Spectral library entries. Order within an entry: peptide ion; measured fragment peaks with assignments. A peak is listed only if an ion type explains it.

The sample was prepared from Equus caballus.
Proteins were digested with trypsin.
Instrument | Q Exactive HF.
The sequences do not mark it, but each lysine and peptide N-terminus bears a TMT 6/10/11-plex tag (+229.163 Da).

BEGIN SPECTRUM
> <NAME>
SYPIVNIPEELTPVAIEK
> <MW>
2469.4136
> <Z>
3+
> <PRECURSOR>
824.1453
|mass|Abundance (%)|Ion|
|:---|:---|:---|
|157.134|2|int. AI-CO|
|169.133|25|int. PV-CO|
|171.113|3|int. VA|
|181.097|1|int. TP-H2O|
|183.149|3|int. PI-CO|
|185.128|1|int. AI|
|197.128|19|int. PV|
|199.108|19|int. TP|
|200.139|4|int. NI-CO|
|209.092|2|int. PE-H2O|
|211.144|4|int. PI|
|214.119|13|int. VN|
|215.139|4|int. LT|
|225.123|2|int. EL-H2O|
|227.103|43|int. PE|
|228.134|1|int. NI|
|230.170|29|whole tag|
|243.134|3|int. EL|
|259.092|4|int. EE|
|268.165|20|int. PVA|
|280.165|2|int. TPV-H2O|
|289.207|1|a1|
|298.176|3|int. TPV|
|310.212|2|int. PIV|
|317.202|10|b1|
|326.171|4|int. ELT-H2O|
|338.134|2|int. PEE-H2O|
|344.181|2|int. ELT|
|354.166|1|int. EEL-H2O|
|356.145|64|int. PEE|
|369.213|4|int. TPVA|
|372.176|3|int. EEL|
|376.275|38|y1|
|381.249|3|int. PVAI|
|424.255|5|int. PIVN|
|441.234|6|int. ELTP|
|443.284|5|y6²⁺|
|452.272|6|a2|
|462.254|3|b2-H2O|
|469.229|16|int. IPEE|
|480.265|46|b2|
|487.308|4|y2-H2O|
|505.318|44|y2|
|510.292|1|int. PVAIE|
|537.339|3|int. PIVNI|
|570.276|6|int. PEELT|
|577.318|6|b3|
|618.402|31|y3|
|662.407|12|a4|
|689.439|48|y4|
|690.402|57|b4|
|761.476|6|a5|
|788.509|10|y5|
|789.469|40|b5|
|867.549|3|y6-H2O|
|875.519|9|a6|
|885.560|95|y6|
|903.513|100|b6|
|986.608|15|y7|
|988.603|12|a7|
|999.572|1|b7-NH3|
|1016.597|55|b7|
|1099.692|4|y8|
|1228.735|2|y9|
|1242.694|2|b9|
|1371.737|4|b10|
|1436.820|2|y11-H2O|
|1454.830|7|y11|
END SPECTRUM
Confidence: 0.99

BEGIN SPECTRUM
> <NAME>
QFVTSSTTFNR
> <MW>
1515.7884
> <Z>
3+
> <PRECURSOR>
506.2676
|mass|Abundance (%)|Ion|
|:---|:---|:---|
|112.087|8|immonium R-NH3|
|120.081|68|immonium F|
|158.092|13|y1-NH3|
|161.092|8|int. TS-CO|
|171.076|10|int. TS-H2O|
|175.119|59|y1|
|185.092|6|int. TT-H2O|
|189.087|6|int. TS|
|201.123|5|int. VT|
|203.102|4|int. TT|
|230.170|68|whole tag|
|262.119|4|int. FN|
|272.135|12|y2-NH3|
|289.162|10|y2|
|330.233|15|a1|
|358.228|100|b1|
|419.204|5|y3-NH3|
|436.230|22|y3|
|477.302|21|a2|
|537.278|28|y4|
|576.369|9|a3|
|604.365|38|b3|
|638.326|21|y5|
|687.403|13|b4-H2O|
|705.413|8|b4|
|725.357|23|y6|
|774.436|5|b5-H2O|
|812.389|17|y7|
|913.436|14|y8|
END SPECTRUM
Confidence: 0.99

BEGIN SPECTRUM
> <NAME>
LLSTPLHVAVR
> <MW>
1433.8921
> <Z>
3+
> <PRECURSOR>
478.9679
|mass|Abundance (%)|Ion|
|:---|:---|:---|
|110.072|99|immonium H|
|112.087|11|immonium R-NH3|
|143.118|4|int. VA-CO|
|157.108|3|y1-H2O|
|158.092|29|y1-NH3|
|171.113|7|int. VA|
|175.119|100|y1|
|209.140|17|int. HV-CO|
|230.170|58|whole tag|
|237.134|14|int. HV|
|251.150|4|int. LH|
|257.161|8|y2-NH3|
|274.187|4|y2|
|291.179|25|y5²⁺|
|308.171|5|int. HVA|
|315.259|9|a1|
|328.198|5|y3-NH3|
|343.254|29|b1|
|345.224|31|y3|
|348.203|5|int. PLH|
|350.219|4|int. LHV|
|396.247|3|y7²⁺|
|407.240|3|int. HVAV|
|427.267|3|y4-NH3|
|428.344|3|a2|
|444.292|56|y4|
|456.338|28|b2|
|496.310|3|b7²⁺|
|515.375|4|a3|
|525.359|21|b3-H2O|
|543.370|37|b3|
|564.325|5|y5-NH3|
|581.352|48|y5|
|616.422|12|a4|
|626.407|29|b4-H2O|
|644.417|47|b4|
|694.435|14|y6|
|723.460|3|b5-H2O|
|791.488|13|y7|
|826.559|9|a6|
|854.554|16|b6|
|979.569|3|y9|
END SPECTRUM
Confidence: 0.99

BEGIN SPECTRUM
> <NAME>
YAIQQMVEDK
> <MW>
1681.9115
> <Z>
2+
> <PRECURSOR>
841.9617
|mass|Abundance (%)|Ion|
|:---|:---|:---|
|136.076|3|immonium Y|
|230.170|100|whole tag|
|257.124|6|int. QQ|
|365.238|13|a1|
|376.275|51|y1|
|393.233|28|b1|
|436.275|9|a2|
|464.270|39|b2|
|491.302|11|y2|
|549.359|7|a3|
|577.354|23|b3|
|602.333|2|y3-H2O|
|620.345|13|y3|
|677.418|2|a4|
|705.412|16|b4|
|719.413|9|y4|
|805.475|3|a5|
|833.471|16|b5|
|850.453|9|y5|
|936.517|2|a6|
|961.487|2|y6-NH3|
|964.512|8|b6|
|978.513|7|y6|
|1063.583|6|b7|
|1088.560|2|y7-H2O|
|1089.545|4|y7-NH3|
|1106.572|9|y7|
|1192.621|4|b8|
|1219.654|5|y8|
|1290.696|6|y9|
|1307.650|6|b9|
END SPECTRUM
Confidence: 0.99

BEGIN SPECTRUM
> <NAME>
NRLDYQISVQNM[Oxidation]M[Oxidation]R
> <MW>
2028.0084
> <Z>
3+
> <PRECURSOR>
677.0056
|mass|Abundance (%)|Ion|
|:---|:---|:---|
|112.087|4|immonium R-NH3|
|136.076|24|immonium Y|
|158.092|6|y1-NH3|
|175.119|21|y1|
|230.170|28|whole tag|
|250.660|7|b2²⁺|
|258.156|5|y2-CH4SO|
|364.716|100|b4²⁺|
|437.734|3|b5-NH3²⁺|
|446.247|6|b5²⁺|
|483.287|6|b2-NH3|
|510.277|35|b6²⁺|
|566.819|16|b7²⁺|
|596.372|5|b3-NH3|
|601.330|11|b8-H2O²⁺|
|610.335|33|b8²⁺|
|647.292|7|y5-CH4SO|
|650.865|9|b9-H2O²⁺|
|655.677|27|p-CH4SO³⁺|
|659.868|10|b9²⁺|
|711.398|25|b4-NH3|
|723.898|18|b10²⁺|
|728.423|8|b4|
|746.361|4|y6-CH4SO|
|772.406|3|b11-NH3²⁺|
|780.920|11|b11²⁺|
|833.393|8|y7-CH4SO|
|891.486|5|b5|
|946.478|6|y8-CH4SO|
|1002.518|8|b6-NH3|
|1019.547|10|b6|
|1104.636|4|a7|
|1132.627|4|b7|
|1237.600|4|y10-CH4SO|
|1290.741|5|a9|
|1318.733|4|b9|
END SPECTRUM
Confidence: 0.99